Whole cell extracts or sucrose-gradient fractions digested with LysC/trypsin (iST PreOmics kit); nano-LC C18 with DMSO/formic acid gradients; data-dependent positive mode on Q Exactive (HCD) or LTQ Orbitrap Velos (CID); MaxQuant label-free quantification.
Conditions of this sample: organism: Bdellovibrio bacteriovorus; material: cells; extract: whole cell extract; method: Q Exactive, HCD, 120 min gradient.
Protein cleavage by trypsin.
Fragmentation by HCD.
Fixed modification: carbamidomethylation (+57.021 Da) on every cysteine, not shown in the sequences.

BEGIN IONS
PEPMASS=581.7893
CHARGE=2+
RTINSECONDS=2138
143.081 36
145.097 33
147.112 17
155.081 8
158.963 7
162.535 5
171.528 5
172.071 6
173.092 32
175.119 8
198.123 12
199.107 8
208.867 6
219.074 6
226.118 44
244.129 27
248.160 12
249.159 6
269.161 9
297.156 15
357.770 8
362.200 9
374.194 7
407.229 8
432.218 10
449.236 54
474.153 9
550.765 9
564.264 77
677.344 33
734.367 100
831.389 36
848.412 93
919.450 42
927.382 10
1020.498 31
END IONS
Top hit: AATANGIDSNTK
Match confidence: firm
Close rivals: nothing close
Mods: none
Chemical formula: C46H79N15O20
Calculated monoisotopic mass: 1161.5626 Da
Share of listed intensity explained: 84%
Cleavages seen: 10 of 11
From protein: Long-chain fatty acid transport protein (fadL, Q8XCN6)
Position in protein: 210-221
Protein's organism: Escherichia coli
Observed mass: 1161.564 Da
Specificity: one end was not made by the enzyme
Order taken from the database: none
Identified fragments: y7 = 734.367; y8 = 848.412; y5 = 564.264; y4 = 449.236; b3-H2O = 226.118; y9 = 919.450; b2 = 143.081; y8-NH3 = 831.389; int. AT-CO = 145.097; y6 = 677.344; int. AT = 173.092; y10 = 1020.498; b3 = 244.129; y1 = 147.112; b4-H2O = 297.156; y2 = 248.160; y3 = 362.200; int. AT-H2O = 155.081; int. NG = 172.071